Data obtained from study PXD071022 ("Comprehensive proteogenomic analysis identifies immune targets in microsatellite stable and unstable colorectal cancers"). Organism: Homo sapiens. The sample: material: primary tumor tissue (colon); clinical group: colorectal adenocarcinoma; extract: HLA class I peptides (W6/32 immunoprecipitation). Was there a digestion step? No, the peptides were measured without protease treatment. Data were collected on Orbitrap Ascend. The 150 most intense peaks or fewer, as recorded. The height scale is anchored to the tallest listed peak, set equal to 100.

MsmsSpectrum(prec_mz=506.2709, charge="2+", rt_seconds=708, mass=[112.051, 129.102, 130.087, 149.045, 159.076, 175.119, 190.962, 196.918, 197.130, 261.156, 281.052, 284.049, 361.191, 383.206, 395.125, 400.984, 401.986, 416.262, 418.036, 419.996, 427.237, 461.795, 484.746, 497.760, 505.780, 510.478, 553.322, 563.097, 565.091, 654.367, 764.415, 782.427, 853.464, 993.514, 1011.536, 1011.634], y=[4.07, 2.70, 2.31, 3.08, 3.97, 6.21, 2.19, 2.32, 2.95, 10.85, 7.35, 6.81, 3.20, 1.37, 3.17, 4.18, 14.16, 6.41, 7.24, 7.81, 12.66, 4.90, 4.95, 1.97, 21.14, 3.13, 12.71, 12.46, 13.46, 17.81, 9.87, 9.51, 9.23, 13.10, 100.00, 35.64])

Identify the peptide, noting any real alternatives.
SAAQTHQLR
Match confidence: 0.99

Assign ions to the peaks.
* 175.119 = y1
* 416.262 = y3
* 553.322 = y4
* 654.367 = y5
* 782.427 = y6
* 853.464 = y7
* 427.237 = y7²⁺
* 159.076 = b2
* 764.415 = y6-H2O
* 383.206 = y6-NH3²⁺
* 497.760 = precursor-NH3²⁺
* 1011.536 = precursor

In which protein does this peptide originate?
GEM-interacting protein (GMIP, Q9P107), residues 489 to 497.

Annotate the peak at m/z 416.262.
The peak at m/z 416.262 is assigned to y3, which represents the last 3 residues (QLR), charge 1+.